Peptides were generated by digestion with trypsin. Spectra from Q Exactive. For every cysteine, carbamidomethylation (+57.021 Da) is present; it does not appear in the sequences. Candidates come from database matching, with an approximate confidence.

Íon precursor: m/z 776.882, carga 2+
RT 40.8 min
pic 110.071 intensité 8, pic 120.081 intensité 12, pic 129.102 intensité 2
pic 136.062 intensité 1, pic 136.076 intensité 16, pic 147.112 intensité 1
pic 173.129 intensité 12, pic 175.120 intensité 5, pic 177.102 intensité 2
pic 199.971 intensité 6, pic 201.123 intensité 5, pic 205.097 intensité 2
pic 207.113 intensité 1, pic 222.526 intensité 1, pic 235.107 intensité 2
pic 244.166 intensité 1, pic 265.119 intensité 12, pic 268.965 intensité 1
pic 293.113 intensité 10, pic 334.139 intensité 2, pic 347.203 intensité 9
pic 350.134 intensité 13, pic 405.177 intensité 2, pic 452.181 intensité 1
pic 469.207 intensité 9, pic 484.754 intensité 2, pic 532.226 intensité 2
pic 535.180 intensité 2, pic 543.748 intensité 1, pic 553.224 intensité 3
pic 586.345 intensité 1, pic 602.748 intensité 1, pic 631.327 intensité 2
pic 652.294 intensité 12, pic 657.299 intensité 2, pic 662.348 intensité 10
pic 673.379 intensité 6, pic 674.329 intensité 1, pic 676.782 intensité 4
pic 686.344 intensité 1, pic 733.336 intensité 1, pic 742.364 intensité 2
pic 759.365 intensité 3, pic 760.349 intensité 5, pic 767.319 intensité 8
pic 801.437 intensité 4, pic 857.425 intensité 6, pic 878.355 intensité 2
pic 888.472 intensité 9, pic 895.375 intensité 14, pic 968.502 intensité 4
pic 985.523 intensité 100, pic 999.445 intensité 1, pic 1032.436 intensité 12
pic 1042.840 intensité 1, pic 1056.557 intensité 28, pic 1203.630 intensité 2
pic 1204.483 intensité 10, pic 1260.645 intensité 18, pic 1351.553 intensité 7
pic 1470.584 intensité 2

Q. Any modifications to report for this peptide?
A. Negative.

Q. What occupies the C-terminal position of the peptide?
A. Lysine (K).

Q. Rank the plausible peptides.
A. YEGFAPSQSWRPK
Reliability: confident, 99%

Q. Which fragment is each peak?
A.
immonium F: 120.081
y1-18: 129.102
immonium Y: 136.076
y1: 147.112
internal-GF-28: 177.102
internal-GF: 205.097
y2: 244.166
a2: 265.119
b2: 293.113
internal-EGF: 334.139
b3: 350.134
internal-EGFA: 405.177
y8-17^2: 484.754
y4: 586.345
y5: 673.379
y12-18^2: 686.344
internal-PSQSWR: 742.364
y6: 801.437
y7: 888.472
y8-17: 968.502
y8: 985.523
y9: 1056.557
y10: 1203.630
y11: 1260.645

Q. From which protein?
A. tRNA (guanine-N(7)-)-methyltransferase (trmB, A0A0B7H118, Treponema phagedenis), residues 193 to 205.

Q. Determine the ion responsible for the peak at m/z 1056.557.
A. The peak at m/z 1056.557 comes from y9, that is, the last 9 residues (APSQSWRPK), charge 1+.

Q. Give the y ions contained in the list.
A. y1, y2, y4, y5, y6, y7, y8, y9, y10 and y11.